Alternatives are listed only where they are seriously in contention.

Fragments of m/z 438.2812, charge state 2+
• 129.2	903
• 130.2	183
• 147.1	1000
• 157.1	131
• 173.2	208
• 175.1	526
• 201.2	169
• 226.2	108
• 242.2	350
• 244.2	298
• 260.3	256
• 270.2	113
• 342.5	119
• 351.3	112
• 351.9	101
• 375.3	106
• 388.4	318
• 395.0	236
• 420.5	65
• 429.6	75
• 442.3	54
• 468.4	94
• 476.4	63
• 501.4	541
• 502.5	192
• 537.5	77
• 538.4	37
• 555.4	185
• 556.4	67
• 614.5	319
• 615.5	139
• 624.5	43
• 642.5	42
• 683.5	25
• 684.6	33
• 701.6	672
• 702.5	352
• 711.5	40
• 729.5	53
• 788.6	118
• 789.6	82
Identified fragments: y1-H2O = 129.2; a2 or y1 = 147.1; b2-H2O = 157.1; b2 = 175.1; y2-H2O = 242.2; b3-H2O = 244.2; y2 = 260.3; y6-H2O++ = 342.5; y6++ = 351.3; b4 = 375.3; y3 = 388.4; y7++ = 395.0; y4 = 501.4; y4 isotope = 502.5; y5 = 614.5; y5 isotope = 615.5; y6-H2O = 683.5; y6-NH3 = 684.6; y6 = 701.6; y6 isotope = 702.5; b7-H2O = 711.5; b7 = 729.5; y7 = 788.6
Best candidate: SSSLLKLK
Posterior probability: 99%
PTMs: none
Formula: C39H74N10O12
Intensity explained: 79%
Cleavages seen: 7 of 7
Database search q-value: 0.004
From protein: SH3 and PX domain-containing protein 2A (SH3PXD2A, Q5TCZ1)
Organism: Homo sapiens
Precursor neutral mass: 874.548 Da

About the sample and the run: This one is from Homo sapiens. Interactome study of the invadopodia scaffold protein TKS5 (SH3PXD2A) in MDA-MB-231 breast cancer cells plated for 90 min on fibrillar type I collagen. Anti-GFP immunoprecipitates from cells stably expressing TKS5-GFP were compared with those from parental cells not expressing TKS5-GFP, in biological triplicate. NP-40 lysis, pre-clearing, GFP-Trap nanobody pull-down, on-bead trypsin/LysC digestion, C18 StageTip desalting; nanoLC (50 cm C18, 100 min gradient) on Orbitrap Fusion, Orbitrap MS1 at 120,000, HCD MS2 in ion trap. Sample details: strain: MDA-MB-231; material: cell lysate; treatment: plated on fibrillar type I collagen; time: 90 min on collagen; extract: anti-GFP immunoprecipitation (GFP-Trap), on-bead digest. Protease for the digest: trypsin. Instrument: Orbitrap Fusion (fragmentation by HCD). The fragment scans are low resolution (about ±0.5 m/z).